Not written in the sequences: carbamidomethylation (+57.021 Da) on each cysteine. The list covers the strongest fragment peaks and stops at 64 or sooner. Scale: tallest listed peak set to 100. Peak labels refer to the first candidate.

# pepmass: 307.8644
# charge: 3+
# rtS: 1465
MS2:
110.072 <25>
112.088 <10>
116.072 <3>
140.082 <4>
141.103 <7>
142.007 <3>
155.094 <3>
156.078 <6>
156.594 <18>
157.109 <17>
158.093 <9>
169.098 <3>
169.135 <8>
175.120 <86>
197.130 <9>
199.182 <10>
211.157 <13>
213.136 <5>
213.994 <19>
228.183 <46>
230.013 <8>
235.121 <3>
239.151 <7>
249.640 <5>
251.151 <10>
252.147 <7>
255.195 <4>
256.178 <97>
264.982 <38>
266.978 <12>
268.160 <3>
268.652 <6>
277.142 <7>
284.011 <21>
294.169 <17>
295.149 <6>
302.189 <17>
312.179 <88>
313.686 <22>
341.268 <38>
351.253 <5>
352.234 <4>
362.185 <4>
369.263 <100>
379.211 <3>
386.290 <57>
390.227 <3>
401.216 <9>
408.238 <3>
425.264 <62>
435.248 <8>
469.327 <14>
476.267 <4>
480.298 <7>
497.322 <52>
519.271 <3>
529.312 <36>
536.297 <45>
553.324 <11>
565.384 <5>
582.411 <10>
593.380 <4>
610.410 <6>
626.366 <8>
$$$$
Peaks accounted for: y1 175.120 | y2 312.179 | y2(2+) 156.594 | y3 425.264 | y3(2+) 213.136 | y4 553.324 | b2 256.178 | b3 369.263 | b4 497.322 | b5 610.410 | y1-H2O 157.109 | y1-NH3 158.093 | y2-H2O 294.169 | y3-NH3 408.238 | y4-NH3 536.297 | y4-NH3(2+) 268.652 | b2-NH3 239.151 | b3-H2O 351.253 | b3-NH3 352.234 | b4-NH3 480.298 | b5-NH3 593.380 | a2 228.183 | a3 341.268 | a4 469.327 | a5 582.411 | parent-NH3(3+) 302.189 | LH internal 251.151 | QLH internal 379.211 | H immonium 110.072 | R-NH3 immonium 112.088
Ranking:
1) RVLQLHR: 98%
Modifications: none; Calculated monoisotopic mass: 920.5668 Da; Error: +4.9 ppm; Matched intensity: 69%; Bond coverage: 5 of 6

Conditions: The sample derives from Homo sapiens. Cleavage enzyme: trypsin. Precursors were fragmented using HCD.